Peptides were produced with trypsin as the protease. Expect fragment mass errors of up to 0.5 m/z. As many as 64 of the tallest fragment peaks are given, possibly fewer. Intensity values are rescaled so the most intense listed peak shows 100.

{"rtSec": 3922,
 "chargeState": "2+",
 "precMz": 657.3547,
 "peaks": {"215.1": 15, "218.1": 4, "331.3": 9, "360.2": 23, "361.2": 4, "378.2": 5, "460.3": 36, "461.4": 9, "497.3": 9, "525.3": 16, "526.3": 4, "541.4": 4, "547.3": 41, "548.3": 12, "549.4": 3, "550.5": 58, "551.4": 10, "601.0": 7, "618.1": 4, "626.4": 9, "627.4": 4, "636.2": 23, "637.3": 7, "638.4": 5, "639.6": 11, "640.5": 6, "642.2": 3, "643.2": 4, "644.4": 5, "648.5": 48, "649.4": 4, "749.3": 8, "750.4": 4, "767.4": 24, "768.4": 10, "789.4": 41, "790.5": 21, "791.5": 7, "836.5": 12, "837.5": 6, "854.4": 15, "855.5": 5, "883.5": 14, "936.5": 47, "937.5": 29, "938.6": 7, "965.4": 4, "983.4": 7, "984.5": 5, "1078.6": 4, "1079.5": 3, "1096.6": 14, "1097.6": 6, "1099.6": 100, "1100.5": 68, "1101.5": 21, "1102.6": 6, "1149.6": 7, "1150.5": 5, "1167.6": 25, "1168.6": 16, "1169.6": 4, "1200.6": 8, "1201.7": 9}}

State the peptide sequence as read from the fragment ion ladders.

For precursor m/z 657.3547 and charge 2+: neutral mass 1312.695 Da.

y series, C-terminal end first, starting from the mass of water plus a proton (19.018):
y2 218.1: +199.1 = a gap that could be A + K/Q
y3 331.3: +113.2 = L/I
y4 460.3: +129.0 = E
y5 547.3: +87.0 = S
y7 789.4: +242.1 = a gap that could be E + L/I, or K/Q + N
y8 936.5: +147.1 = F
y9 1099.6: +163.1 = Y
y10 1200.6: +101.0 = T
The gap from the last y ion to the whole peptide (MH+) is 113.1, which corresponds to L/I

The b series goes from the N-terminus, and its starting value is a proton (1.007):
b2 215.1: +214.1 = a gap that could be D + V, or L/I + T
b3 378.2: +163.1 = Y
b4 525.3: +147.1 = F
b6 767.4: +242.1 = a gap that could be E + L/I, or K/Q + N
b7 854.4: +87.0 = S
b8 983.4: +129.0 = E
b9 1096.6: +113.2 = L/I
b10 1167.6: +71.0 = A
(MH+ - H2O) less the final b ion: 128.1 = K/Q

So far the sequence reads LTYF(242.1 Da)SELA(K/Q), with masses in place of the unread parts. Each L may be isoleucine.

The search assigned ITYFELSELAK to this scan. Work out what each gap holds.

242.1 Da is EL, whose residues add up to 242.127.
Whole peptide: calculated 1312.691 Da, measured 1312.695.

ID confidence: secure
Fragment matches:
- y9, 1099.6
- y9 M+1, 1100.5
- y9++, 550.5
- precursor-H2O++, 648.5
- y8, 936.5
- y7, 789.4
- y5, 547.3
- y4, 460.3
- y8 M+1, 937.5
- b10, 1167.6
- b6, 767.4
- b3-H2O, 360.2
- y7 M+1, 790.5
- b4, 525.3
- b10 M+1, 1168.6
- b2, 215.1
- b7, 854.4
- b9, 1096.6
- y5 M+1, 548.3
- b7-H2O, 836.5
- b6 M+1, 768.4
- y3, 331.3
- y4 M+1, 461.4
- a4, 497.3
- b6-H2O, 749.3
- y10, 1200.6
- b10-H2O, 1149.6
- b8, 983.4
- y10++, 601.0
- b9 M+1, 1097.6
- b3, 378.2
- b7 M+1, 855.5
- b10-H2O M+1, 1150.5
- b8 M+1, 984.5
- b9-H2O, 1078.6
- b6-H2O M+1, 750.4
- b8-H2O, 965.4
- y2, 218.1
- b4 M+1, 526.3
- b9-H2O M+1, 1079.5